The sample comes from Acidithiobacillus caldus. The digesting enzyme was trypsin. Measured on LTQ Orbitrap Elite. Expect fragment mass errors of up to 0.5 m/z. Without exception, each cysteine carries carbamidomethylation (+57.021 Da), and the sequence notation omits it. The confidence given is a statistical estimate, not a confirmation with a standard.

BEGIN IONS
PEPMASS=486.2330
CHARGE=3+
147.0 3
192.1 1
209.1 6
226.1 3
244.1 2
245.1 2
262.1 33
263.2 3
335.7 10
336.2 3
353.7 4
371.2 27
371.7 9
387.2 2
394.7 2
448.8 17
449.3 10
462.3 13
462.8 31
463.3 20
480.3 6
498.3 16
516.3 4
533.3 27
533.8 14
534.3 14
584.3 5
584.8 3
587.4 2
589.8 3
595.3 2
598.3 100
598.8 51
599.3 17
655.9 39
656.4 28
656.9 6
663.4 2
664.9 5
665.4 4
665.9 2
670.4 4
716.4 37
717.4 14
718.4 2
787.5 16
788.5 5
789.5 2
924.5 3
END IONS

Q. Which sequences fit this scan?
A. MVREAEAHAAEDK
ID confidence: confident, 99%

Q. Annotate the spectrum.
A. [(244.1, "y2-H2O"), (262.1, "y2"), (335.7, "y6++"), (371.2, "y7++"), (387.2, "b3"), (462.3, "y4"), (462.8, "b8++"), (498.3, "b9++ or b4-H2O"), (533.3, "y5"), (533.8, "b10++"), (587.4, "b5"), (598.3, "b11++"), (655.9, "b12++"), (663.4, "y12++"), (670.4, "y6"), (716.4, "b6"), (717.4, "b6 13C"), (787.5, "b7"), (788.5, "b7 13C"), (924.5, "b8")]

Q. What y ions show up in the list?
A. y2, y4, y5, y6, y7 and y12.

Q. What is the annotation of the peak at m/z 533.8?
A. Ion: b10++. m/z: 533.8. Corresponds to the first 10 residues (MVREAEAHAA), charge 2+.